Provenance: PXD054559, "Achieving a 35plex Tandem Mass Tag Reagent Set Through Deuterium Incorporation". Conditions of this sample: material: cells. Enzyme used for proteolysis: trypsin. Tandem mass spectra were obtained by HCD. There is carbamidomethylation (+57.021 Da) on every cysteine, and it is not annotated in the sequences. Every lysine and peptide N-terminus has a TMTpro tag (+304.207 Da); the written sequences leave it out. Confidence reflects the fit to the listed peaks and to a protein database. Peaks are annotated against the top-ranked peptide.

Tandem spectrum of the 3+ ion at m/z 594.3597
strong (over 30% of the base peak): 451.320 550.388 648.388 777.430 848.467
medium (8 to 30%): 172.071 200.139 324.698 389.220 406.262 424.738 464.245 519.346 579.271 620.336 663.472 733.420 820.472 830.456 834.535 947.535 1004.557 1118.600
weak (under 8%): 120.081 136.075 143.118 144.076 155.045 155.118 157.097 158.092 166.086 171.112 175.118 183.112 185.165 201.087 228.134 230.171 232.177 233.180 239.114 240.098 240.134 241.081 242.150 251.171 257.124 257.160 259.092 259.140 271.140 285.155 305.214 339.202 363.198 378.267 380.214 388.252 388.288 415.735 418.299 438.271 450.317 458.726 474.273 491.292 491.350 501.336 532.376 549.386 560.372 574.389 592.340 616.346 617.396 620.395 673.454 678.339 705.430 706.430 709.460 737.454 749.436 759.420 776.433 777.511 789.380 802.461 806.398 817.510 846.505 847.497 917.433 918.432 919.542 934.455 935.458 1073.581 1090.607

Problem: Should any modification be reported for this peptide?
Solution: Negative.

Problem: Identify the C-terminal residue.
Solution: Residue: lysine (K).

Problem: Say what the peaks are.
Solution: 451.32 y(1) +K | 550.39 y(2) +V | 663.47 y(3) +I | 777.51 y(4) +N | 834.54 y(5) +G | 406.26 b(1) +T | 519.35 b(2) +L | 648.39 b(3) +E | 777.43 b(4) +E | 848.47 b(5) +A | 947.54 b(6) +V | 1004.56 b(7) +G | 1118.60 b(8) +N | 532.38 y(2)-H2O | 817.51 y(5)-NH3 | 501.34 b(2)-H2O | 759.42 b(4)-H2O | 830.46 b(5)-H2O | 378.27 a(1) | 491.35 a(2) | 620.40 a(3) | 749.44 a(4) | 820.47 a(5) | 919.54 a(6) | 1090.61 a(8) | 143.12 AV-CO internal | 144.08 GN-CO internal | 157.10 VG internal | 171.11 AV internal | 172.07 GN internal | 200.14 NI-CO internal | 201.09 EA internal | 228.13 NI internal | 241.08 EE-H2O internal | 259.09 EE internal | 271.14 VGN internal | 285.16 GNI internal | 305.21 whole tag

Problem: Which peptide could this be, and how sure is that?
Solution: TLEEAVGNIVK, confident

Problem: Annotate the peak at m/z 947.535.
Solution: That peak, m/z 947.535, is b(6): the first 6 residues (TLEEAV), charge 1+.

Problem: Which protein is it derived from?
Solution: Coatomer subunit gamma-1 (COPG1, Q9Y678), residues 796 to 806.